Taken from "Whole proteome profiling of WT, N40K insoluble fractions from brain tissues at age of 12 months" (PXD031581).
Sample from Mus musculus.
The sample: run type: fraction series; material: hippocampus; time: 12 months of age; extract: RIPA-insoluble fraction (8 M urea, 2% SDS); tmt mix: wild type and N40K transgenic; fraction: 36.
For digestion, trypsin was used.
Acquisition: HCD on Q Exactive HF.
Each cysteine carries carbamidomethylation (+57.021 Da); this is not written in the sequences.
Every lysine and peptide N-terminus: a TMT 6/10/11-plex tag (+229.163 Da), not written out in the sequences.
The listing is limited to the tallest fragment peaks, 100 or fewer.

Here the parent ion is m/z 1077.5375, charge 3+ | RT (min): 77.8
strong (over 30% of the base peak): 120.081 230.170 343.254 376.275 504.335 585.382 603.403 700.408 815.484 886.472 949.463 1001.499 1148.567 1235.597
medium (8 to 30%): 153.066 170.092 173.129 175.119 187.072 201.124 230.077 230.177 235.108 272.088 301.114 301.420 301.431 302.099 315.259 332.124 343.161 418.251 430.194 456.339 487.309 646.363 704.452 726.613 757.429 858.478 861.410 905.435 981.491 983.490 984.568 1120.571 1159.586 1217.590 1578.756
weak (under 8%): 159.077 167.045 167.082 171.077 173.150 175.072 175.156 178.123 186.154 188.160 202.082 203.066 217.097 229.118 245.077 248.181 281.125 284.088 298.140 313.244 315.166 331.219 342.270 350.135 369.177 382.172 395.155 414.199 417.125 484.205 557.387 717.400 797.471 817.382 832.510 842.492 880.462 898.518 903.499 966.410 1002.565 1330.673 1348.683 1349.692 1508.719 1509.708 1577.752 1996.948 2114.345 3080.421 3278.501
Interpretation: LLEDGEDFSLNDALDSSNSM(+15.99)QTVQK
Match probability: 0.99
Calculated mass: 3229.5702 Da | Precursor mass error: +6.3 ppm | Explained intensity: 74% | Bonds covered: 16 of 24 | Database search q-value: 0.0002 | Protein: Keratin, type I cytoskeletal 18 (Krt18, P05784) | Residues: 376-400 | Species: Mus musculus | Neutral mass: 3229.591 Da
Matched peaks:
ion	m/z
immonium F	120.081
internal GE-CO	159.077
internal SL-CO	173.129
internal SS	175.072
internal GE	187.072
internal SL	201.124
internal SN	202.082
internal DS	203.066
internal FS-H2O	217.097
internal LD	229.118
internal ND	230.077
whole tag	230.170
internal FS	235.108
internal ED	245.077
internal EDG-H2O	284.088
internal NDA	301.114
internal EDG	302.099
internal SLN	315.166
a1	315.259
internal DFS-H2O	332.124
internal LND	343.161
b1	343.254
internal DFS	350.135
y1	376.275
internal LNDA	414.199
internal DGED	417.125
internal SLND	430.194
b2	456.339
y2-NH3	487.309
y2	504.335
a3	557.387
b3	585.382
y3	603.403
b4	700.408
y4	704.452
b5	757.429
y5-NH3	815.484
y5	832.510
a6	858.478
b6	886.472
b7-H2O	983.490
b7	1001.499
a8	1120.571
b8	1148.567
b9-H2O	1217.590
b9	1235.597
b10-H2O	1330.673
b10	1348.683
b10 isotope	1349.692
b12	1577.752